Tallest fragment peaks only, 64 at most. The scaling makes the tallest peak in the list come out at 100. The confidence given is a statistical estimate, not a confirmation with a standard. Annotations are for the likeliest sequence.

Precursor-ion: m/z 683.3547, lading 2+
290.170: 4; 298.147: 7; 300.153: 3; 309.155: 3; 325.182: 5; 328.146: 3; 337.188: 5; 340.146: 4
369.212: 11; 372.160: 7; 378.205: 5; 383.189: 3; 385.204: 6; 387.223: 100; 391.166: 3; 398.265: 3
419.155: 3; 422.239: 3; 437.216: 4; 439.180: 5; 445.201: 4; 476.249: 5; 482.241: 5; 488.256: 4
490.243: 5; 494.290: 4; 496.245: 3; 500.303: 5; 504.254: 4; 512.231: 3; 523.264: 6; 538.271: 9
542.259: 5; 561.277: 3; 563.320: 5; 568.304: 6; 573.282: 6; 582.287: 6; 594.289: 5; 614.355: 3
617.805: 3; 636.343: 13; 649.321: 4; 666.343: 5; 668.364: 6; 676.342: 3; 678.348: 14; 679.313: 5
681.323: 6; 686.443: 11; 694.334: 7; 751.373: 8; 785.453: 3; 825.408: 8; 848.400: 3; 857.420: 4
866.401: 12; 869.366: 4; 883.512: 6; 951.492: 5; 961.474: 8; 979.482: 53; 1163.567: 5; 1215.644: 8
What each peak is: y3 = 290.170; y4-H2O = 369.212; y4 = 387.223; ADHL internal = 437.216; b9++ = 490.243; y5 = 500.303; b5 = 523.264; b11-H2O++ = 573.282; b11++ = 582.287; b12++ = 617.805; b6 = 636.343; b7 = 751.373; b8 = 866.401; a9 = 951.492; b9-H2O = 961.474; b9 = 979.482; b11 = 1163.567
Rank 1: KAADHLDDLPSAL
Match confidence: 99%
Modifications: none
Molecular formula: C59H96N16O21
Precursor error: +0.9 ppm
Bonds covered: 8 of 12
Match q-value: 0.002
Order taken from the database: K1-H5

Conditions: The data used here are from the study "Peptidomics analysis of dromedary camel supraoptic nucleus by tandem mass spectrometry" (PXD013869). The biological source of the sample is Camelus dromedarius. The sample: run type: fraction series; material: supraoptic nucleus; setting: winter; extract: aqueous 2,5-dihydroxybenzoic acid extract, C18 HPLC fraction. Enzyme: none (no digestion step). The measurements were made on impact HD.